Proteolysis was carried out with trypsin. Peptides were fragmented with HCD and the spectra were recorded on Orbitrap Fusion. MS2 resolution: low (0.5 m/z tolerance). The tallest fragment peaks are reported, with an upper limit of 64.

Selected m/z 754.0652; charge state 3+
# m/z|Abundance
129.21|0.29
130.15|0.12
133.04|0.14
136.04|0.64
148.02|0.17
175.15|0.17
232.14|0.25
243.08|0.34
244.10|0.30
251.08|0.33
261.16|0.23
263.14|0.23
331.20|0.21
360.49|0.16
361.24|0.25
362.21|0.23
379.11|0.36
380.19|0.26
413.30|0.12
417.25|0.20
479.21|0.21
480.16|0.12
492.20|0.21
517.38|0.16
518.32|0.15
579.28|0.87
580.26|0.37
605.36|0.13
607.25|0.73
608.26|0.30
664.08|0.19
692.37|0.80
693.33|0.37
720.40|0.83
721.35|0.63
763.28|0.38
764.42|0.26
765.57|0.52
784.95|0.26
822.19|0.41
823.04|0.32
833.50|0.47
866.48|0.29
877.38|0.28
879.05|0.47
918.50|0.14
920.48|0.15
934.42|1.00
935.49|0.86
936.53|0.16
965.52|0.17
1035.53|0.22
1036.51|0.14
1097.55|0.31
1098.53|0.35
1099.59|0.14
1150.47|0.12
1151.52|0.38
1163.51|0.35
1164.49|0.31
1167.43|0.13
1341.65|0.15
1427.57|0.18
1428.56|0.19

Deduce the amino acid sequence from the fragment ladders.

Since the precursor at m/z 754.0652 has charge 3+, its neutral mass is 2259.174 Da.

Reading the y ions from the C-terminus, with water plus a proton (19.018) as the start:
y1 175.15: +156.13 = R
y2 232.14: +56.99 = G
y3 379.11: +146.97 = F
y4 492.20: +113.09 = L/I
y5 579.28: +87.08 = S
y6 692.37: +113.09 = L/I
y7 763.28: +70.91 = A
y8 877.38: +114.10 = N
y9 934.42: +57.04 = G
y10 1097.55: +163.13 = Y
y(n) 1427.57: +330.02 = residues not identified by this step
Subtract the last y ion from the whole peptide (MH+): 832.61 = residues not identified by this step

The b series is read from the N-terminus and starts from a proton (1.007):
b2 251.08: +250.07 = a gap that fits C + F, or C + M(+15.99), or H + L/I, or S + Y (order open)
b4 479.21: +228.13 = a gap that fits D + L/I, or E + V, or M + P, or N + N (order open)
b5 607.25: +128.04 = K/Q
b6 720.40: +113.15 = L/I
b7 833.50: +113.10 = L/I
b8 920.48: +86.98 = S
b9 1035.53: +115.05 = D
b10 1163.51: +127.98 = K/Q

Putting the steps together: [250.07][228.13](K/Q)LLSD(K/Q)YGNALSLFGR. This is not a full sequence. Each L may be isoleucine.

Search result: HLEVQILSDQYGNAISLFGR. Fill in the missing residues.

250.07: HL, 250.143 by calculation
228.13: EV, 228.111 by calculation
Total: 2259.165 Da calculated, 2259.174 Da from the precursor.

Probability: 99%
Annotation: 934.42 y9, 579.28 y5, 720.40 b6, 692.37 y6, 607.25 b5, 136.04 imm Y, 833.50 b7, 763.28 y7, 580.26 y5 13C, 693.33 y6 13C, 379.11 y3, 1163.51 b10, 251.08 b2, 1097.55 y10, 1164.49 b10 13C, 608.26 b5 13C, 877.38 y8, 784.95 b14^2, 232.14 y2, 1035.53 b9, 479.21 b4, 492.20 y4, 417.25 b7^2, 1428.56 y13 13C, 664.08 b11^2, 1427.57 y13, 175.15 y1, 920.48 b8, 1036.51 b9 13C